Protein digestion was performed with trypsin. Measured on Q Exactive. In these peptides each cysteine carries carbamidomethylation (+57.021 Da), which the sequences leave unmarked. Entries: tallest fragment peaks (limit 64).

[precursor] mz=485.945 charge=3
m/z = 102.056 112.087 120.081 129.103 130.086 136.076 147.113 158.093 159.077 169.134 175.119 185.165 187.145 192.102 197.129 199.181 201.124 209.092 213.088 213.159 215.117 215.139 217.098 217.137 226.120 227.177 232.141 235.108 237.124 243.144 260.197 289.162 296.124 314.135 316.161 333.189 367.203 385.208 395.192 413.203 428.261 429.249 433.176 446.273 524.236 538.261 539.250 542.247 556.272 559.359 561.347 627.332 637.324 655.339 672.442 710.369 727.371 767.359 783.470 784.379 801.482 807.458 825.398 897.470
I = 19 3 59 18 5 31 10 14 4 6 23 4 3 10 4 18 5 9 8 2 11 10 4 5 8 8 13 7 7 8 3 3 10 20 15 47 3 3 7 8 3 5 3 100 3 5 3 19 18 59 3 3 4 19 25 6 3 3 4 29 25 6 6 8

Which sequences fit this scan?
NKPDTVELILTGR - 0.98

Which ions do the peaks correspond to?
- 102.056: imm(E)
- 112.087: imm(R-NH3)
- 158.093: y1-NH3
- 159.077: int TG
- 175.119: y1
- 187.145: int LT-CO
- 197.129: int LT-H2O
- 199.181: int LI-CO
- 201.124: int TV
- 213.088: int PD
- 215.117: y2-NH3
- 215.139: int LT
- 226.120: b2-NH3
- 227.177: int LI
- 232.141: y2
- 243.144: b2
- 296.124: int PDT-H2O
- 314.135: int PDT
- 316.161: y3-NH3
- 333.189: y3
- 413.203: int PDTV
- 428.261: y4-H2O
- 429.249: y4-NH3
- 446.273: y4
- 538.261: b5-H2O
- 539.250: b5-NH3
- 542.247: int PDTVE
- 556.272: b5
- 559.359: y5
- 655.339: b6
- 672.442: y6
- 767.359: b7-NH3
- 783.470: y7-H2O
- 784.379: b7
- 801.482: y7
- 897.470: b8

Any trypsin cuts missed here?
None were missed.

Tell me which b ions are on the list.
b2, b5, b6, b7 and b8.

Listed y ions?
y1, y2, y3, y4, y5, y6 and y7.

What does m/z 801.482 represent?
m/z 801.482, ion y7, the last 7 residues (ELILTGR), charge 1+.